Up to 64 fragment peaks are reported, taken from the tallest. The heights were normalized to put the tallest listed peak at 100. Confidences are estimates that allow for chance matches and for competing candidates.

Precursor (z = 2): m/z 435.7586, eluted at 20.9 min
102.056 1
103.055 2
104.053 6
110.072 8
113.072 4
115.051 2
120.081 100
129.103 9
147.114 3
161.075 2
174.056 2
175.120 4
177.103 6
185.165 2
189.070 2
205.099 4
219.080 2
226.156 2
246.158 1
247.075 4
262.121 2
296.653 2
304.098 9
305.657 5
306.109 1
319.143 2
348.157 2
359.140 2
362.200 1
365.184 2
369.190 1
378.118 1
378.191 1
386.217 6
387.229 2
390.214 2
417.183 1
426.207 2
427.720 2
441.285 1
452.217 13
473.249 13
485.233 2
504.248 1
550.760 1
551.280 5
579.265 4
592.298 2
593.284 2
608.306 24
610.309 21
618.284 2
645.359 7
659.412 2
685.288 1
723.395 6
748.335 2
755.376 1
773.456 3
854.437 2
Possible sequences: no peptide assigned

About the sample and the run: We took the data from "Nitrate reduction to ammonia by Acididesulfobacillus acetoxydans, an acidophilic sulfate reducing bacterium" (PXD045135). The sample was sourced from Acididesulfobacillus acetoxydans. Protease for the digest: trypsin. Acquired on Orbitrap Exploris 480 with HCD.